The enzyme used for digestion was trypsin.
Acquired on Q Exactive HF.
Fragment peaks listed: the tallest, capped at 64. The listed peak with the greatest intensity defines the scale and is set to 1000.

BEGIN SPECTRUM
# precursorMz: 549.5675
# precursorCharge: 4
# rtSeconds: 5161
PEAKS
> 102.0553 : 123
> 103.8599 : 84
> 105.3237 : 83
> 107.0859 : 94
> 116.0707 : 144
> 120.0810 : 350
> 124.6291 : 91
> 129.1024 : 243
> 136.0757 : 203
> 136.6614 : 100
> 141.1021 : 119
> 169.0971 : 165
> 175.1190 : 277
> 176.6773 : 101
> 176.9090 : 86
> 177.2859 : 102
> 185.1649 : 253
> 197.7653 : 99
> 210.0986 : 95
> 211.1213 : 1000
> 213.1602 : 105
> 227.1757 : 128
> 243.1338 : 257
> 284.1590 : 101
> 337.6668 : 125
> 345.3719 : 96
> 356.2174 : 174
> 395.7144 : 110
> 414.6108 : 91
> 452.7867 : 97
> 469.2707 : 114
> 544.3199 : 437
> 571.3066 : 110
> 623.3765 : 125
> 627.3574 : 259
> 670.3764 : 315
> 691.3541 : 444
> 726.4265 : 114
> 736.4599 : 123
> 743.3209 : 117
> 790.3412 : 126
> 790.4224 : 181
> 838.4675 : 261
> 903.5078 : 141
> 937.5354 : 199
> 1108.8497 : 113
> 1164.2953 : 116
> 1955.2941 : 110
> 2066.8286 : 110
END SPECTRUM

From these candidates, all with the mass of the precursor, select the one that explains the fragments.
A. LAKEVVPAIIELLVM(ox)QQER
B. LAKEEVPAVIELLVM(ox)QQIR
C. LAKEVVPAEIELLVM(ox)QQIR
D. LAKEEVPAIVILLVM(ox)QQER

Option: B; peptide: LAKEEVPAVIELLVM(ox)QQIR. The b and y ions that match come to 1 for A, 11 for B, 8 for C and 4 for D.

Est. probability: 99%
Ions assigned:
y1: 175.1190
y4: 544.3199
y5: 691.3541
y6: 790.4224
y6(2+): 395.7144
y7: 903.5078
b5: 571.3066
b6: 670.3764
b8: 838.4675
b9: 937.5354
b9(2+): 469.2707
y5-CH4SO: 627.3574
y5-NH3(2+): 337.6668
y6-CH4SO: 726.4265
int. IEL: 356.2174
int. PAVIEL: 623.3765
imm. E: 102.0553